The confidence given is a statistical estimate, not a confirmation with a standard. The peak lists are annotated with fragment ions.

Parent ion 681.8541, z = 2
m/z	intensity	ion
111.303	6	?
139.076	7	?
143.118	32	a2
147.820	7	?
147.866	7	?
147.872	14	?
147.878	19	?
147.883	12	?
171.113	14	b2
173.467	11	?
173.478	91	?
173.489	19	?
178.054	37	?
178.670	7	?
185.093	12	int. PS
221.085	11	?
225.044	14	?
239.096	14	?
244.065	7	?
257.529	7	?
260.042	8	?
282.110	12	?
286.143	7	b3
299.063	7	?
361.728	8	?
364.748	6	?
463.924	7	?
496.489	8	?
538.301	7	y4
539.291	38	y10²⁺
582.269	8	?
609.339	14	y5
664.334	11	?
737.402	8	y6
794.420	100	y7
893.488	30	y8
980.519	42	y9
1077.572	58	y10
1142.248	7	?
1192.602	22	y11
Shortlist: {"AVDPSVGQATVYR": "secure, 99%"}
Mods: none
Precursor mass error: -0.2 ppm
Explained intensity: 51%
Source protein: Ferric uptake regulation protein (DVU_0942, Q72DI7)
Residues: 48-60
Protein's organism: Nitratidesulfovibrio vulgaris
Order not fixed by the main ion series: A1-V2, T10-R13

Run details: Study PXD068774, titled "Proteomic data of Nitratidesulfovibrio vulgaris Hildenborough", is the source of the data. The analysed material came from Nitratidesulfovibrio vulgaris str. Hildenborough. Recorded for this sample: strain: Hildenborough DSM 644; material: whole cell pellet; treatment: no sulfamethoxazole; dose: 0 µM; medium: hydrogen, acetate, sulfate; time: day 31, late stationary phase; extract: tryptic digest of crude extract. Digestion enzyme: trypsin. Measured on Orbitrap Fusion (HCD).